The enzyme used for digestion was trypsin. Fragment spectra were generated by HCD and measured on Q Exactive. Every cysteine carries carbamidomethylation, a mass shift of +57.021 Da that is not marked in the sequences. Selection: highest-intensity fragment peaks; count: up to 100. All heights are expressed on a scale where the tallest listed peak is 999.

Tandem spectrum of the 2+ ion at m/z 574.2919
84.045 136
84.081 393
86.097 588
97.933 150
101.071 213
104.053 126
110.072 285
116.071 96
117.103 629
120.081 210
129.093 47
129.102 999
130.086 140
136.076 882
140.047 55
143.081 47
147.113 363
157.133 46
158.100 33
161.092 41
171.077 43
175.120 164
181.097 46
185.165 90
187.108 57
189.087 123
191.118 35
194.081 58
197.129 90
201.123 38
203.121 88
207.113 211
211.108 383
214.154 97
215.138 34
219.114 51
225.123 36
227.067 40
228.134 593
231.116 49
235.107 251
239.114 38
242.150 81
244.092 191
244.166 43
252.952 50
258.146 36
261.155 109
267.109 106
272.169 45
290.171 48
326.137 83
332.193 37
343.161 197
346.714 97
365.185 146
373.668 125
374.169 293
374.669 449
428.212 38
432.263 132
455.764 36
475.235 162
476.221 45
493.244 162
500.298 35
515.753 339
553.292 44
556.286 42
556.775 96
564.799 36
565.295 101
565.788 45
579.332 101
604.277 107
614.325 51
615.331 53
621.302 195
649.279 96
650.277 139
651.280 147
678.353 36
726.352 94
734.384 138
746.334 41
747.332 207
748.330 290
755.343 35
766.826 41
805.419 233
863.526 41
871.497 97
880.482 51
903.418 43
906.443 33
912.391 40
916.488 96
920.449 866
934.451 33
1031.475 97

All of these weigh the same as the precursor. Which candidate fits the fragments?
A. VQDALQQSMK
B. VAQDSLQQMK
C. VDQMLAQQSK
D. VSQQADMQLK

A, namely VQDALQQSMK.

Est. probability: 0.99
Identified fragments:
imm(Q-NH3): 84.045
imm(K-NH3): 84.081
imm(L/I): 86.097
imm(Q): 101.071
imm(M): 104.053
y(1)-H2O: 129.102
y(1)-NH3: 130.086
y(1): 147.113
b(2)-NH3: 211.108
b(2): 228.134
b(3)-NH3: 326.137
b(3): 343.161
y(3): 365.185
internal QDAL: 428.212
y(4)-H2O: 475.235
y(4)-NH3: 476.221
y(4): 493.244
y(9)-H2O^2: 515.753
y(5)-NH3: 604.277
y(5): 621.302
y(6): 734.384
y(7): 805.419
y(8)-NH3: 903.418
y(8): 920.449
y(9)-NH3: 1031.475